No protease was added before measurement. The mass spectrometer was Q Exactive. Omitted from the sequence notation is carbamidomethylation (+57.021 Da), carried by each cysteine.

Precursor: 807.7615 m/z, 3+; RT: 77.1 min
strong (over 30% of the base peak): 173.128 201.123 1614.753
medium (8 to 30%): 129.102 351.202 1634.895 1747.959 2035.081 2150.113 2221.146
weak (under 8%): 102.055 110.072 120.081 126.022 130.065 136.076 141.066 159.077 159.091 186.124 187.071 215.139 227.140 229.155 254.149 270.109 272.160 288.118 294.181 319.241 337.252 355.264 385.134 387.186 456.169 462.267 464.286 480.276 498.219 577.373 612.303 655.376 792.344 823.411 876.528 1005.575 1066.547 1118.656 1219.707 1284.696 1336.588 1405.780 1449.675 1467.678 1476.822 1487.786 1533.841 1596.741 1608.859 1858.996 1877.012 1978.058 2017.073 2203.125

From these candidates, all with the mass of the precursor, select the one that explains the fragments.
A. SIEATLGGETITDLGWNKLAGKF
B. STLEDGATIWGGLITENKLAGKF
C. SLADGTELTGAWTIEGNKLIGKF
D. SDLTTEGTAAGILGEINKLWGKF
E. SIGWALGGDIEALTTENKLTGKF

C
Counting the matched b and y ions gives 4 for A, 4 for B, 21 for C, 3 for D and 5 for E.

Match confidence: firm
Identified fragments:
mz,ion
102.055,immonium E
120.081,immonium F
141.066,int GT-18
159.077,int GT
159.091,immonium W
173.128,a2
186.124,int GK
187.071,int AD
201.123,b2
215.139,int LT
254.149,b3-18
270.109,int GTE-18
272.160,b3
288.118,int GTE
294.181,y2
351.202,y3
387.186,b4
464.286,y4
577.373,y5
876.528,y8
1005.575,y9
1066.547,y20-18^2+
1118.656,y10
1219.707,y11
1405.780,y12
1476.822,y13
1533.841,y14
1634.895,y15
1747.959,y16
1858.996,y17-18
1877.012,y17
1978.058,y18
2017.073,y19-18
2035.081,y19
2150.113,y20
2203.125,y21-18
2221.146,y21